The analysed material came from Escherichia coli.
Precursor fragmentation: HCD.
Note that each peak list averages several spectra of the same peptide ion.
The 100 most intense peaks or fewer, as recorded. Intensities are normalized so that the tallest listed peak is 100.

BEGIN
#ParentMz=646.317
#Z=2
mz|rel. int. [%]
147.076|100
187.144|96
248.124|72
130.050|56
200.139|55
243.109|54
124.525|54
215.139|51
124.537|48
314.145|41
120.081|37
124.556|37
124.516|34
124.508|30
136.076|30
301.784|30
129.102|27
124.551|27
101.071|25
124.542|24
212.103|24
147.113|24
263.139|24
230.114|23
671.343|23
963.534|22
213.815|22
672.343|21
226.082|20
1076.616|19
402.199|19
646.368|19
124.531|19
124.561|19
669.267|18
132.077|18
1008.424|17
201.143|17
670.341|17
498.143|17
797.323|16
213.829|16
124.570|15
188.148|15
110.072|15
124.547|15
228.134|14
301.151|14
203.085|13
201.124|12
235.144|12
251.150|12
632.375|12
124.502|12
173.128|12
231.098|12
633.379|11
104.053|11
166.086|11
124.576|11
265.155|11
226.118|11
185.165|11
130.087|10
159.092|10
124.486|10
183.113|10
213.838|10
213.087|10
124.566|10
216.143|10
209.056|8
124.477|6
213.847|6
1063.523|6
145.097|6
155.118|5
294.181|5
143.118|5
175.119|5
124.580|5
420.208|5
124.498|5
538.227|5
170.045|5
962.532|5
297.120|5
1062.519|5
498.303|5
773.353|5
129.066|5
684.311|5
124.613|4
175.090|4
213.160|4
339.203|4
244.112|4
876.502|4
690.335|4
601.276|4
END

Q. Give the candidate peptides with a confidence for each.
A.
- NQAWTTAVTATQ (confidence 99%)

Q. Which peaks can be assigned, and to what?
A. 101.071: imm(Q), 129.066: y1-H2O, 130.050: y1-NH3, 147.076: y1, 159.092: imm(W), 226.082: b2-NH3, 230.114: y2-H2O, 231.098: y2-NH3, 243.109: b2, 244.112: b2 iso1, 248.124: y2, 297.120: b3-NH3, 301.151: y3-H2O, 314.145: b3, 402.199: y4-H2O, 420.208: y4, 601.276: b5, 684.311: b6-H2O, 773.353: b7

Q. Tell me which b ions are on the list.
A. b2, b3, b5 and b7.

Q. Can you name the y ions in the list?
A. y1, y2 and y4.